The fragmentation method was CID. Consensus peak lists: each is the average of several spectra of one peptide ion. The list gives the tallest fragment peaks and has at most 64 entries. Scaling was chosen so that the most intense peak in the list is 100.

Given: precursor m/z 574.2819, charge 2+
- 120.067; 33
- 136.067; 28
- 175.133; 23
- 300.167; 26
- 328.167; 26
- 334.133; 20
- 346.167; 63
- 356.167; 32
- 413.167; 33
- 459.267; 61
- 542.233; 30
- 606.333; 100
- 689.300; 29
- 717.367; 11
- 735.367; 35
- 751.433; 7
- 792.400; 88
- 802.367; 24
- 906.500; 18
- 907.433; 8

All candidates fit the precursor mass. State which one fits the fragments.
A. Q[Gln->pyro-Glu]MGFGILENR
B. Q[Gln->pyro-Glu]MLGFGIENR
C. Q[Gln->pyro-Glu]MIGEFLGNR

C, which is Q[Gln->pyro-Glu]MIGEFLGNR. Per candidate, the matched b and y ions number 0 for A, 3 for B and 8 for C.

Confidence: secure, 99%
Fragment matches: 328.167 is a_3, 356.167 is b_3, 459.267 is y_4, 542.233 is b_5, 606.333 is y_5, 689.300 is b_6, 717.367 is y_6-H2O, 735.367 is y_6, 792.400 is y_7, 802.367 is b_7